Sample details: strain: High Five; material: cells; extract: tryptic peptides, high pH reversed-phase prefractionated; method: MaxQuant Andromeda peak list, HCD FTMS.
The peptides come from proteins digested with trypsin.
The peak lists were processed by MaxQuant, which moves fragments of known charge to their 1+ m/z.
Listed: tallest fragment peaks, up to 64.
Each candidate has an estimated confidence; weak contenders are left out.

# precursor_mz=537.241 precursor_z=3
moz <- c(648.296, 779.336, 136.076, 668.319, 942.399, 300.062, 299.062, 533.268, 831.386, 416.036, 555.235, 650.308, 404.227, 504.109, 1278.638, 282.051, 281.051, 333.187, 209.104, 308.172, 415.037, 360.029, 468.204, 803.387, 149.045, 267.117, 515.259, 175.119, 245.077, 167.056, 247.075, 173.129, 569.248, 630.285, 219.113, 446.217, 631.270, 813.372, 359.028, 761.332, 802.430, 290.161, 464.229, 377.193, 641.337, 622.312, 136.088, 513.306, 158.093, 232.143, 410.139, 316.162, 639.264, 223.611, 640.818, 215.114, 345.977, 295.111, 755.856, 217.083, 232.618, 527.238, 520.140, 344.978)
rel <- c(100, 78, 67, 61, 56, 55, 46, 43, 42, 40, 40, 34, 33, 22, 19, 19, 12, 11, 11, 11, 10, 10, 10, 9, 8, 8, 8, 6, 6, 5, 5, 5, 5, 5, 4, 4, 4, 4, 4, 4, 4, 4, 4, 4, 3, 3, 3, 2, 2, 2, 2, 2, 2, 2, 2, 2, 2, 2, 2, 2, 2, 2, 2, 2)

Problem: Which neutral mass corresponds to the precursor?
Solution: It is 1608.701 Da, since (m/z − 1.00728) × 3 gives that value.

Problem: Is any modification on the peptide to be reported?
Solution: Yes. To report: carbamidomethylation on C4.

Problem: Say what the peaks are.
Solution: 175.119 (y1+), 232.143 (y2+), 333.187 (y3+), 404.227 (y4+), 533.268 (y5+), 648.296 (y6+), 779.336 (y7+), 942.399 (y8+), 209.104 (b2+), 308.172 (b3+), 468.204 (b4+), 555.235 (b5+), 668.319 (b6+), 831.386 (b7+), 639.264 (b11++), 158.093 (y1-NH3+), 215.114 (y2-NH3+), 316.162 (y3-NH3+), 515.259 (y5-H2O+), 630.285 (y6-H2O+), 631.270 (y6-NH3+), 761.332 (y7-H2O+), 290.161 (b3-H2O+), 650.308 (b6-H2O+), 813.372 (b7-H2O+), 527.238 (a5+), 803.387 (a7+), 217.083 (internal DE-CO), 245.077 (internal DE), 247.075 (internal MD), 267.117 (internal YM-CO), 295.111 (internal YM), 410.139 (internal YMD), 136.076 (immonium Y)

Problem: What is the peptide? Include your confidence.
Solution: HAVC(cam)SLYMDEATGR
Conf.: high

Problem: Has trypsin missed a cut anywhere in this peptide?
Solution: Zero missed sites.

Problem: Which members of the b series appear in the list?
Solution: b2, b3, b4, b5, b6, b7 and b11.

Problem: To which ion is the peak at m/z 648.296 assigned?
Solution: Identity of m/z 648.296: y6+ - the last 6 residues (DEATGR), charge 1+.